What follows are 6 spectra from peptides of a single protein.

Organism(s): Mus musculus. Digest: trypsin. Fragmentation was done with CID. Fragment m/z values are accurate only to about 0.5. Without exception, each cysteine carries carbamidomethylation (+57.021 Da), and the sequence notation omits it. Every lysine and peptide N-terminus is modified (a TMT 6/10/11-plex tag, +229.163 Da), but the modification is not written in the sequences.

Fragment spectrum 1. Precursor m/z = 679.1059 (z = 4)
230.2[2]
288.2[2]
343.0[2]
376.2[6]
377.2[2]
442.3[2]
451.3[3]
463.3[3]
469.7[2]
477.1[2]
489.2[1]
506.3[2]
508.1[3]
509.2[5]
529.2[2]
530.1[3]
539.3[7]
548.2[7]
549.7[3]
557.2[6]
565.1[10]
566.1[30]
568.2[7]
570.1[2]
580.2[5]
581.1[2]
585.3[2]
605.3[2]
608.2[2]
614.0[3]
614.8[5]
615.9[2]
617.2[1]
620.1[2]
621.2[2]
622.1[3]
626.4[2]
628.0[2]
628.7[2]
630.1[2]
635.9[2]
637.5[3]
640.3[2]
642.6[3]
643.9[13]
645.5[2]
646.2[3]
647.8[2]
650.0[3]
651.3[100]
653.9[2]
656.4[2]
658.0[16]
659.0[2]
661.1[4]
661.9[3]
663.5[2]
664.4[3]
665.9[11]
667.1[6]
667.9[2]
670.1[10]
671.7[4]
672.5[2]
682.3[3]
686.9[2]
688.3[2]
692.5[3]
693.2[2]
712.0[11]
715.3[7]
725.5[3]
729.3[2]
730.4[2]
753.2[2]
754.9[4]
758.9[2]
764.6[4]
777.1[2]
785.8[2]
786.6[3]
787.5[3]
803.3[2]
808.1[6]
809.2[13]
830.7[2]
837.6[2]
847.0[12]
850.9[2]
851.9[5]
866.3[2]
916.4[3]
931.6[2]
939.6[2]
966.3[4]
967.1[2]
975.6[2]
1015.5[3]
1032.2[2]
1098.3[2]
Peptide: KVPTSNTEGGWSCSLAEYIR [very high, 99%]
Peak identities: 451.3 is y3 | 580.2 is y4 | 581.1 is y4 isotope | 651.3 is y5 | 715.3 is b10++ | 851.9 is b12++

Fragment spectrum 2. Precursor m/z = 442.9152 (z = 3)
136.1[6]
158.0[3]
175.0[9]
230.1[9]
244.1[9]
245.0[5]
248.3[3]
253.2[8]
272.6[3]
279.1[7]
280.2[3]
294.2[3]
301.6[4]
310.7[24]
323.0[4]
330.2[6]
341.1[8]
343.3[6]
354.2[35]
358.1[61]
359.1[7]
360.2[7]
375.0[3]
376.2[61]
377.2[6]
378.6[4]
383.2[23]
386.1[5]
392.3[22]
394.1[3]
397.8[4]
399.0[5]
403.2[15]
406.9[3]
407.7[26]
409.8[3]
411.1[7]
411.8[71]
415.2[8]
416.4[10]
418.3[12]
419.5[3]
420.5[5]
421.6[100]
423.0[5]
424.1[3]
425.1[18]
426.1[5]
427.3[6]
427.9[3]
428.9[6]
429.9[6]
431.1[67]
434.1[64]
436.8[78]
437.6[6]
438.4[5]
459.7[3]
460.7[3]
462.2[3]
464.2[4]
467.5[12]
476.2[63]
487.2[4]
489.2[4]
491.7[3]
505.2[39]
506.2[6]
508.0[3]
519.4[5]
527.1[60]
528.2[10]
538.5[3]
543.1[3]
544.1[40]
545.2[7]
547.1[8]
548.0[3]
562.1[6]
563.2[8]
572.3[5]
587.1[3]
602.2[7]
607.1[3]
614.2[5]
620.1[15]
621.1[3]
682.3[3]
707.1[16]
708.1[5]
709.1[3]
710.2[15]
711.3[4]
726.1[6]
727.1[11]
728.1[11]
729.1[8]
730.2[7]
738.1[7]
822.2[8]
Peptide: SINYDEK [very high, 99%]
Peak identities: 310.7 is y3++ | 354.2 is b4++ | 358.1 is y1-H2O | 376.2 is y1 | 377.2 is y1 isotope | 383.2 is y4-H2O++ | 392.3 is y4++ | 411.8 is b5++ | 436.8 is parent-H2O+++ | 476.2 is b6++ | 505.2 is y2 | 506.2 is y2 isotope | 527.1 is b3-NH3 | 528.2 is b3-NH3 isotope | 544.1 is b3 | 545.2 is b3 isotope | 602.2 is y3-H2O | 620.1 is y3 | 621.1 is y3 isotope | 707.1 is b4 | 708.1 is b4 isotope | 822.2 is b5

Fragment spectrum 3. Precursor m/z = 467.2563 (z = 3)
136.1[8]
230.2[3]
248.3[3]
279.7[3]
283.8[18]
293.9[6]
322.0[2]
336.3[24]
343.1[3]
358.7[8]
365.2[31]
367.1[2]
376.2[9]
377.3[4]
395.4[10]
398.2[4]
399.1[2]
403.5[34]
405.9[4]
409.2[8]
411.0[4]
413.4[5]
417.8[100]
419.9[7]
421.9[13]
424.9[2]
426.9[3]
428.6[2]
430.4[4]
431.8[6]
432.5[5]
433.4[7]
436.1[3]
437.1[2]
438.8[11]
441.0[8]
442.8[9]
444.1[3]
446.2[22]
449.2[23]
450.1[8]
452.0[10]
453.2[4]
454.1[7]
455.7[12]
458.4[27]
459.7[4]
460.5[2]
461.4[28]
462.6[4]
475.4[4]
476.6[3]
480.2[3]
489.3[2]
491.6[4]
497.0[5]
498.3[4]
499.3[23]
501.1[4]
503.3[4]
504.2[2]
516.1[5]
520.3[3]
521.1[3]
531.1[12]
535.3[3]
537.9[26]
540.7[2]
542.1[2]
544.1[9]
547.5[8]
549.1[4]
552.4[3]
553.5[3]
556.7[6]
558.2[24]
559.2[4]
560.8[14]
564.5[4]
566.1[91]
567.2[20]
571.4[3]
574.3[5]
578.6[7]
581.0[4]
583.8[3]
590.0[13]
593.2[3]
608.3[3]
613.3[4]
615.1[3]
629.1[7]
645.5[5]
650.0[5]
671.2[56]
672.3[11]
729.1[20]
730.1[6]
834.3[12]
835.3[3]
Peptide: TINLYYNNR [very high, 99%]
Peak identities: 283.8 is y4++ | 336.3 is b4++ | 365.2 is y5++ | 417.8 is b5++ | 421.9 is y6++ | 444.1 is b2 | 461.4 is parent-H2O+++ | 499.3 is b6++ | 558.2 is b3 | 559.2 is b3 isotope | 566.1 is y4 | 567.2 is y4 isotope | 671.2 is b4 | 672.3 is b4 isotope | 729.1 is y5 | 730.1 is y5 isotope | 834.3 is b5 | 835.3 is b5 isotope

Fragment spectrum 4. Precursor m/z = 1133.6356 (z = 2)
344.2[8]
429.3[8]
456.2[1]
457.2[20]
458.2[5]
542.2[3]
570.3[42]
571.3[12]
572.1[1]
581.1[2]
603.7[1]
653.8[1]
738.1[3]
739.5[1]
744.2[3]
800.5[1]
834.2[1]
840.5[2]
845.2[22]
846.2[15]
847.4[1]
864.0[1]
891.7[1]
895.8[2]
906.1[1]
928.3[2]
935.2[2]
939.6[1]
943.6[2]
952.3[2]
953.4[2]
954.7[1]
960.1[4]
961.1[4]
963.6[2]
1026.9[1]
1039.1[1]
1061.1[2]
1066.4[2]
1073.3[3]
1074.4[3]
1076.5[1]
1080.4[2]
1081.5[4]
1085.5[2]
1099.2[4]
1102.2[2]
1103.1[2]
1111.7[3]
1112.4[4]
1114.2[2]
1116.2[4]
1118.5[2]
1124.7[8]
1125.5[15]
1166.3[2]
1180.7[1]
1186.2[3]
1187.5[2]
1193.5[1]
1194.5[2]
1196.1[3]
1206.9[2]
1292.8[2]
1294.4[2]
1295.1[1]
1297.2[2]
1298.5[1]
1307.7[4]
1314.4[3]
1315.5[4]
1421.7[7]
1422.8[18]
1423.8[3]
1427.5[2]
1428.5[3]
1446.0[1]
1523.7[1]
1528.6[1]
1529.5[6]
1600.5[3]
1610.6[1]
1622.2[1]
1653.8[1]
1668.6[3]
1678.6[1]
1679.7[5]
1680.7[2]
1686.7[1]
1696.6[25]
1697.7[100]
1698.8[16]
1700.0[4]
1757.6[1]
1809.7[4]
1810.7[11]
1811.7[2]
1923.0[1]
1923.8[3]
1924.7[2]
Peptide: NLLPATLQLIDTYASFTR [very high, 99%]
Peak identities: 344.2 is b1 | 429.3 is a2 | 457.2 is b2 | 458.2 is b2 isotope | 542.2 is a3 | 570.3 is b3 | 571.3 is b3 isotope | 744.2 is y6 | 845.2 is y7 | 846.2 is y7 isotope | 952.3 is b7 | 960.1 is y8 | 1073.3 is y9 | 1074.4 is y9 isotope | 1080.4 is b8 | 1124.7 is parent-H2O++ | 1125.5 is parent-NH3++ | 1314.4 is y11 | 1421.7 is b11 | 1427.5 is y12 | 1668.6 is b13-NH3 | 1679.7 is y15-NH3 | 1680.7 is y15-NH3 isotope | 1696.6 is y15 | 1809.7 is y16

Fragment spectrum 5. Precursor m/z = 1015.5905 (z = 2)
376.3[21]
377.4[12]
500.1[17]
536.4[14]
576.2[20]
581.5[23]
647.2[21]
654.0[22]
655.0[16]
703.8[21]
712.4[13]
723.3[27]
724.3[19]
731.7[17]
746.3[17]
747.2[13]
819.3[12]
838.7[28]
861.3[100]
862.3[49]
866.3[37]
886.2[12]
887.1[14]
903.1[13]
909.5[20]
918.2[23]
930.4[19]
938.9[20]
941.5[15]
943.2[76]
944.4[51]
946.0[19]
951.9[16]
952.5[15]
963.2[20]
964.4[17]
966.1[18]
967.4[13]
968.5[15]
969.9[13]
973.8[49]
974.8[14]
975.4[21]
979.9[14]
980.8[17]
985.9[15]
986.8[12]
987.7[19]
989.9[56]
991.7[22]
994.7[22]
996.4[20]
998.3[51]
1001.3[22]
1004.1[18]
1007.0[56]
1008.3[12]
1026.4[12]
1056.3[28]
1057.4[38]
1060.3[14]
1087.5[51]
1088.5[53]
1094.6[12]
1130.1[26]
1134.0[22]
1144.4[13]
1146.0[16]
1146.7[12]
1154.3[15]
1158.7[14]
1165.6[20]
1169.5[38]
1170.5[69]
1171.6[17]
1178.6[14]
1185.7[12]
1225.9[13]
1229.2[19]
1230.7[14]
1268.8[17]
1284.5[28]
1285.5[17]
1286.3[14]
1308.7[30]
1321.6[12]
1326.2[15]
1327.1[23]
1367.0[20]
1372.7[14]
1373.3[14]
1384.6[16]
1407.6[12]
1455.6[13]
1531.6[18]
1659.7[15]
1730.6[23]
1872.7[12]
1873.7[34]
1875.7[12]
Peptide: AAQFVDLLGYFSLK [very high, 99%]
Peak identities: 500.1 is b3 | 576.2 is y3 | 647.2 is b4 | 723.3 is y4 | 746.3 is b5 | 861.3 is b6 | 862.3 is b6 isotope | 1056.3 is y7 | 1087.5 is b8 | 1169.5 is y8 | 1284.5 is y9 | 1285.5 is y9 isotope

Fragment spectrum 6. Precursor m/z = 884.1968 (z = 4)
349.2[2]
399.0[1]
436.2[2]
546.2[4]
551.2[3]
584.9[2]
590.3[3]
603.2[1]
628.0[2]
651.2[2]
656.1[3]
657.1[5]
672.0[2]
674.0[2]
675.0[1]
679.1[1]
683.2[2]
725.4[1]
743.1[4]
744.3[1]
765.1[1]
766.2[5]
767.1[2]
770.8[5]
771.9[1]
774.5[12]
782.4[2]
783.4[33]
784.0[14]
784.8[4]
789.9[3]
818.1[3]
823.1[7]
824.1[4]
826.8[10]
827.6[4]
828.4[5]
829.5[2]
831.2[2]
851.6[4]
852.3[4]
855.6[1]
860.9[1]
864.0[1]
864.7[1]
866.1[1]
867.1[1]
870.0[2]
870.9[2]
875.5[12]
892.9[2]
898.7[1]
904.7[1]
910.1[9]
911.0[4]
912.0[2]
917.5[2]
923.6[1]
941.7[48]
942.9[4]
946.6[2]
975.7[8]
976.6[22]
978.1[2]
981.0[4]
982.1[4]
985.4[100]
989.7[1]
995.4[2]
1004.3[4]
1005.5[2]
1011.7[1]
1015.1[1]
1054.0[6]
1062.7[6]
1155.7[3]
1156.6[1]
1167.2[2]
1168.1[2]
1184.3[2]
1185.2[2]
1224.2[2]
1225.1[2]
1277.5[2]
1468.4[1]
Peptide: APVYLFEQVQHNLLSPPFGWASGSQDSSSR [very high, 99%]
Peak identities: 551.2 is y5 | 766.2 is y7 | 767.1 is y7 isotope | 774.5 is y15-H2O++ or y15-NH3++ | 783.4 is y15++ | 823.1 is y8 | 824.1 is y8 isotope | 826.8 is y16++ | 828.4 is b12++ | 910.1 is y9 | 911.0 is y9 isotope | 941.7 is b14++ | 981.0 is y10 | 985.4 is b15++

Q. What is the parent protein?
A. E3 ubiquitin-protein ligase UBR4 (Ubr4, A2AN08).